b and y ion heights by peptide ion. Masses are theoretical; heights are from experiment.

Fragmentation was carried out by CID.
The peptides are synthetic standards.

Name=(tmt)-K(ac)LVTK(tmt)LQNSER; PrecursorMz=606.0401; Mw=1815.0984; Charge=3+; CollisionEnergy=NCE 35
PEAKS
175.119: 700 (y1)
304.162: 200 (y2)
357.242: 200 (b4 2+)
373.693: 300 (y6 2+)
391.194: 300 (y3)
400.276: 3201 (b1)
505.237: 800 (y4)
513.360: 2100 (b2)
535.871: 2800 (b5 2+)
552.322: 500 (y7 2+)
592.413: 4399 (b6 2+)
612.428: 900 (b3)
633.295: 700 (y5)
652.380: 1200 (y9 2+)
656.442: 4800 (b7 2+)
708.922: 5698 (y10 2+)
713.476: 4600 (b4)
746.379: 800 (y6)
756.979: 1700 (b9 2+)
821.501: 10000 (b10 2+)
1204.685: 200 (y8)
1416.837: 200 (y10)
$$$$

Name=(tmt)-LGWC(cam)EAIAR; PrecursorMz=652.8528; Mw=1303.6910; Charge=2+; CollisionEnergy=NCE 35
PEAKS
246.156: 400 (y2)
343.254: 2600 (b1)
359.240: 500 (y3)
360.179: 100 (y6 2+)
400.276: 1801 (b2)
430.277: 7002 (y4)
559.320: 1100 (y5)
586.355: 3000 (b3)
719.350: 2300 (y6)
746.386: 1500 (b4)
875.428: 6499 (b5)
905.430: 1600 (y7)
946.465: 7500 (b6)
962.451: 10000 (y8)
1059.549: 3999 (b7)
1130.587: 3701 (b8)
$$$$

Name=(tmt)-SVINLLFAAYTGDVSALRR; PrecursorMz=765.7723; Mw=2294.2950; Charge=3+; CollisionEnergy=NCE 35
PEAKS
258.174: 100 (y4 2+)
301.690: 300 (y5 2+)
317.202: 400 (b1)
351.224: 10000 (y6 2+)
408.738: 300 (y7 2+)
416.271: 600 (b2)
437.249: 300 (y8 2+)
444.304: 200 (y3)
487.773: 400 (y9 2+)
515.341: 300 (y4)
529.355: 600 (b3)
569.304: 600 (y10 2+)
602.373: 800 (y5)
604.823: 400 (y11 2+)
640.341: 600 (y12 2+)
643.398: 2500 (b4)
701.442: 1000 (y6)
713.875: 500 (y13 2+)
816.469: 300 (y7)
826.960: 300 (y15 2+)
869.566: 2900 (b6)
873.490: 600 (y8)
883.981: 1000 (y16 2+)
940.523: 1400 (y17 2+)
974.538: 600 (y9)
990.057: 600 (y18 2+)
1016.634: 1100 (b7)
1061.099: 4900 (b18 2+)
1087.671: 1100 (b8)
1137.601: 300 (y10)
1158.708: 1100 (b9)
1208.638: 300 (y11)
1279.675: 100 (y12)
1321.772: 400 (b10)
1422.819: 200 (b11)
1426.744: 100 (y13)
1594.868: 3000 (b13)
$$$$

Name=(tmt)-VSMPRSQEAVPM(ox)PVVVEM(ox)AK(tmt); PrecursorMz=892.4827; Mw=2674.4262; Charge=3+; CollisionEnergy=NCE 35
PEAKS
376.276: 2500 (y1)
447.313: 1250 (y2)
559.328: 2500 (y8 2+)
572.803: 2500 (b8 2+)
594.348: 1250 (y3)
608.321: 3750 (b9 2+)
644.364: 1250 (b4)
657.856: 10000 (b10 2+)
681.372: 5000 (y10 2+)
706.382: 2500 (b11 2+)
723.391: 2500 (y4)
779.900: 5000 (b12 2+)
822.459: 3750 (y5)
828.426: 3750 (b13 2+)
877.960: 2500 (b14 2+)
921.528: 2500 (y6)
927.494: 3750 (b15 2+)
977.029: 2500 (b16 2+)
1041.550: 2500 (b17 2+)
1117.649: 3750 (y8)
1314.704: 10000 (b10)
$$$$

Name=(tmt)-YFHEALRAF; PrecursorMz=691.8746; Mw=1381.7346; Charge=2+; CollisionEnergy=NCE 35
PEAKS
253.658: 100 (y4 2+)
289.176: 300 (y5 2+)
393.224: 1899 (y3)
403.705: 1400 (b4 2+)
422.227: 300 (y7 2+)
439.224: 3000 (b5 2+)
495.761: 1200 (y8 2+)
506.309: 400 (y4)
540.302: 1700 (b2)
573.817: 4900 (b7 2+)
577.346: 4299 (y5)
609.335: 10000 (b8 2+)
677.361: 1500 (b3)
706.388: 1300 (y6)
806.403: 3201 (b4)
843.447: 2200 (y7)
877.441: 1000 (b5)
990.516: 3201 (y8)
$$$$

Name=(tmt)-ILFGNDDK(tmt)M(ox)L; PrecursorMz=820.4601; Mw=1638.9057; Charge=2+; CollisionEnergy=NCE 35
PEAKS
343.254: 3999 (b1)
456.338: 3999 (b2)
603.407: 3999 (b3)
636.395: 6001 (y3)
681.395: 3999 (b8 2+)
751.422: 3999 (y4)
754.913: 3999 (b9 2+)
889.498: 6001 (b6)
1004.525: 10000 (b7)
1037.513: 2000 (y7)
1184.582: 2000 (y8)
1297.666: 2000 (y9)
$$$$

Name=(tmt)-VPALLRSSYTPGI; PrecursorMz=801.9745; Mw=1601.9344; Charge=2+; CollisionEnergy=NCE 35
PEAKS
286.176: 500 (y3)
329.239: 2800 (b1)
387.224: 100 (y4)
440.303: 100 (b6 2+)
497.328: 100 (b3)
527.335: 100 (b8 2+)
608.866: 300 (b9 2+)
610.413: 300 (b4)
637.319: 500 (y6)
659.390: 1400 (b10 2+)
707.916: 200 (b11 2+)
723.497: 200 (b5)
736.427: 700 (b12 2+)
880.452: 200 (y8)
993.536: 200 (y9)
1106.620: 100 (y10)
1216.725: 200 (b9)
1274.710: 10000 (y12)
1317.773: 1000 (b10)
$$$$

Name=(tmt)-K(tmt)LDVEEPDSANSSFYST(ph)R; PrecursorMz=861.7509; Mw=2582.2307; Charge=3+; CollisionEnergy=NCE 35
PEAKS
408.273: 1500 (b3 2+)
522.329: 700 (b5 2+)
587.428: 1600 (b1)
635.376: 200 (b7 2+)
657.754: 200 (y11 2+)
692.890: 1600 (b8 2+)
706.280: 100 (y12 2+)
736.406: 300 (b9 2+)
770.801: 100 (y13 2+)
771.924: 200 (b10 2+)
815.539: 200 (b3)
828.946: 10000 (b11 2+)
835.323: 800 (y14 2+)
840.329: 1801 (y6)
914.608: 100 (b4)
915.978: 200 (b13 2+)
989.512: 200 (b14 2+)
1041.404: 100 (y8)
1043.650: 200 (b5)
1071.044: 400 (b15 2+)
1114.560: 200 (b16 2+)
1172.693: 400 (b6)
1199.473: 400 (y10)
1314.500: 100 (y11)
1411.553: 300 (y12)
$$$$

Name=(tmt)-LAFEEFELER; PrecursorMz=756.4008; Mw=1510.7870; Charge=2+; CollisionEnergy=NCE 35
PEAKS
304.162: 200 (y2)
343.254: 4600 (b1)
414.291: 3899 (b2)
417.246: 4900 (y3)
476.225: 1500 (y7 2+)
546.288: 900 (y4)
561.360: 2800 (b3)
690.402: 5601 (b4)
693.357: 6899 (y5)
819.445: 9199 (b5)
822.399: 4500 (y6)
951.442: 2900 (y7)
966.513: 2600 (b6)
1095.556: 9199 (b7)
1098.510: 6001 (y8)
1169.547: 10000 (y9)
1208.640: 3101 (b8)
1337.683: 5498 (b9)
$$$$

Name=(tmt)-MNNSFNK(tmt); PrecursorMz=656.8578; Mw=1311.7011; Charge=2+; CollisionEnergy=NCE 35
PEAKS
361.211: 4834 (b1)
362.713: 110 (y4 2+)
376.276: 7803 (y1)
419.735: 330 (y5 2+)
475.254: 4614 (b2)
476.756: 110 (y6 2+)
490.319: 5825 (y2)
589.297: 5933 (b3)
637.387: 10000 (y3)
676.329: 3406 (b4)
724.419: 5825 (y4)
823.397: 4614 (b5)
838.462: 5054 (y5)
937.440: 5386 (b6)
952.505: 9780 (y6)
$$$$

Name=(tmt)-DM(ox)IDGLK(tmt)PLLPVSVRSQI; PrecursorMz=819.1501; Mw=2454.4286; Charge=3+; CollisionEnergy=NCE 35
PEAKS
624.357: 2174 (b7 2+)
720.344: 2610 (b4)
729.426: 1305 (b9 2+)
783.501: 435 (y12 2+)
785.968: 2174 (b10 2+)
868.553: 10000 (y14 2+)
885.515: 3479 (y8)
998.599: 870 (y9)
1056.127: 435 (y17 2+)
1208.736: 3044 (y11)
$$$$

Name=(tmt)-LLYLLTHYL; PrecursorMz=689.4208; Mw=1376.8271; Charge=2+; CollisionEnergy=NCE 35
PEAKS
295.165: 400 (y2)
343.254: 400 (b1)
432.224: 800 (y3)
456.338: 400 (b2)
461.755: 300 (y7 2+)
518.297: 200 (y8 2+)
533.272: 3799 (y4)
542.342: 5898 (b7 2+)
619.402: 700 (b3)
623.873: 10000 (b8 2+)
646.356: 1300 (y5)
732.486: 900 (b4)
845.570: 1801 (b5)
922.503: 200 (y7)
946.617: 2700 (b6)
1083.676: 500 (b7)
$$$$

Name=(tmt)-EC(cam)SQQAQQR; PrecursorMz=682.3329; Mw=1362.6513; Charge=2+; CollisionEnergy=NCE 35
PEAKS
251.640: 200 (y4 2+)
303.178: 1400 (y2)
359.213: 3201 (b1)
379.699: 200 (y6 2+)
431.236: 3000 (y3)
502.273: 1899 (y4)
519.243: 3301 (b2)
606.275: 3799 (b3)
630.332: 1600 (y5)
734.334: 1899 (b4)
758.390: 1500 (y6)
845.422: 3601 (y7)
862.393: 10000 (b5)
933.430: 8301 (b6)
1005.453: 9102 (y8)
1061.488: 7002 (b7)
1189.547: 4099 (b8)
$$$$